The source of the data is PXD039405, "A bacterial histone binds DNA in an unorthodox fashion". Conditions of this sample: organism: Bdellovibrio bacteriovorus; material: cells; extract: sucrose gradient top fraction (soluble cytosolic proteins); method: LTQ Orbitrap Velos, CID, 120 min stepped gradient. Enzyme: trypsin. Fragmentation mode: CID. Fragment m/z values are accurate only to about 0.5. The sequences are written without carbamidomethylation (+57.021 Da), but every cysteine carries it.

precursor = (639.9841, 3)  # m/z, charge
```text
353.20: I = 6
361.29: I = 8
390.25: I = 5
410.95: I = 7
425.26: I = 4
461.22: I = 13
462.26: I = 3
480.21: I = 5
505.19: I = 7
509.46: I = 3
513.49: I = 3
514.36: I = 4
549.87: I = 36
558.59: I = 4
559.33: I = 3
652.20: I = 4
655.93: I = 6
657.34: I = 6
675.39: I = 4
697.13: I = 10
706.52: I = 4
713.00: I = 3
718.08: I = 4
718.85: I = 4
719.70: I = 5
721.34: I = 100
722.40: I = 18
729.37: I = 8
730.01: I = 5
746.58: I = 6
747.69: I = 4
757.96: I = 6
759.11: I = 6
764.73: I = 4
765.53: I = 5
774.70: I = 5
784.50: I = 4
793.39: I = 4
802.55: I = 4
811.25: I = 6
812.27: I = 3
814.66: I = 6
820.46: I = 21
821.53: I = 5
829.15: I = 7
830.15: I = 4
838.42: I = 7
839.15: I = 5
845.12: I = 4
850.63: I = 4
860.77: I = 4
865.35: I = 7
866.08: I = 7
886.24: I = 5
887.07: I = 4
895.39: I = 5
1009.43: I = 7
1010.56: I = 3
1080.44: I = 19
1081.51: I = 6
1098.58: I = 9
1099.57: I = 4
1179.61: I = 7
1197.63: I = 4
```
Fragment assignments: 721.34 = y7, 549.87 = b9^2+, 820.46 = y8, 1080.44 = b9-H2O, 722.40 = y7 iso1, 461.22 = y5, 1098.58 = b9, 361.29 = y7^2+, 729.37 = b12^2+, 838.42 = y15^2+, 655.93 = b11^2+, 1081.51 = b9-H2O iso1, 353.20 = b3-H2O, 390.25 = y4, 821.53 = y8 iso1, 1099.57 = b9 iso1, 1197.63 = b10, 514.36 = b8^2+, 462.26 = y5 iso1
Match: ELQLHYENAVLM[+15.9949]AGADK 99%
Chemical formula: C83H132N22O28S
Calculated mass: 1916.9302 Da
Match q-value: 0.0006
Source protein: Xaa-Pro aminopeptidase (B9G79_11905, A0A1Z3N9S9)
Residues: 181-197
Organism: Bdellovibrio bacteriovorus
Measured neutral mass: 1916.930 Da
Order not fixed by the main ion series: E1-L2, Q3-N8, G14-K17